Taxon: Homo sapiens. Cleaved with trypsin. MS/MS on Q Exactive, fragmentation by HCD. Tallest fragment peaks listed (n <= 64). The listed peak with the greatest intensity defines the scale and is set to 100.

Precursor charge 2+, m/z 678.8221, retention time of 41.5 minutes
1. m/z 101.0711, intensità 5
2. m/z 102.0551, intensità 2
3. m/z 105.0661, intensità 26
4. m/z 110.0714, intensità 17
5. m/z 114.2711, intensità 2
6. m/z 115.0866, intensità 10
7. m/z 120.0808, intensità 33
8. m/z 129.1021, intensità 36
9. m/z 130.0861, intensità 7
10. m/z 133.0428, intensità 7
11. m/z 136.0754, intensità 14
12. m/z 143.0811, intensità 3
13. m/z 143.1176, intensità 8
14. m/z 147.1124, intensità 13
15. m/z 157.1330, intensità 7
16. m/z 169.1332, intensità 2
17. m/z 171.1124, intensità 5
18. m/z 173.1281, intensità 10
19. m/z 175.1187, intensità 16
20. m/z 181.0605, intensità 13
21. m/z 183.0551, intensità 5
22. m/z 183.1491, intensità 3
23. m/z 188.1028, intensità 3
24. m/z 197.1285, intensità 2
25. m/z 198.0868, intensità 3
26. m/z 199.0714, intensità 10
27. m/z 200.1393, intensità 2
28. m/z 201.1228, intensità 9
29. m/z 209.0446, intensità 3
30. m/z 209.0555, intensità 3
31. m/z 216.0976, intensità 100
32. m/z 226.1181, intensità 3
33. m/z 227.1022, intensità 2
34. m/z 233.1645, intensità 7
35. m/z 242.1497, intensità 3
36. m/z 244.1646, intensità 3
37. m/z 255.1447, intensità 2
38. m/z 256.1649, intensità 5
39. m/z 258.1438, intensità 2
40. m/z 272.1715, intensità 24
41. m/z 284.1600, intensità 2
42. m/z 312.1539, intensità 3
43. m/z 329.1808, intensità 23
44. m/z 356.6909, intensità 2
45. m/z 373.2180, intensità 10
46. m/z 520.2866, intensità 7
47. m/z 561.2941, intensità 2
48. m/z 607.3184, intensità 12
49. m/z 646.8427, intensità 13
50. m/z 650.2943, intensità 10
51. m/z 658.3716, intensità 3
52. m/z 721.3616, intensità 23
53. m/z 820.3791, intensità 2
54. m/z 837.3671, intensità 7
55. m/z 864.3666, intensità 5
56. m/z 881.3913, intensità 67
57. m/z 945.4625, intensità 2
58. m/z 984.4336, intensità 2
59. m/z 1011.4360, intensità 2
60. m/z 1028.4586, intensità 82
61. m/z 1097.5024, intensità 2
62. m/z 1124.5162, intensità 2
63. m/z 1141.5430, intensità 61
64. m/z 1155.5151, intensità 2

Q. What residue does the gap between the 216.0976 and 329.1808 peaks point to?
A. Measured gap 113.0832 versus residue mass 113.0841: a match to leucine or isoleucine (L/I).

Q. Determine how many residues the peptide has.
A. Residue count: 11.

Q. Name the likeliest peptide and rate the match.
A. SQLFC(+57.02)NSFTPR
Confidence: 0.99

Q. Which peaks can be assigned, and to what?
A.
imm Q 101.0711
imm F 120.0808
imm C(cam) 133.0428
y1 175.1187
a2 188.1028
b2-H2O 198.0868
b2-NH3 199.0714
b2 216.0976
int(QL) 242.1497
y2-NH3 255.1447
y2 272.1715
b3-NH3 312.1539
b3 329.1808
y3 373.2180
y4 520.2866
y5 607.3184
y6 721.3616
y7-NH3 864.3666
y7 881.3913
y8-NH3 1011.4360
y8 1028.4586
y9-NH3 1124.5162
y9 1141.5430

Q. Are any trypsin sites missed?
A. Count: 0.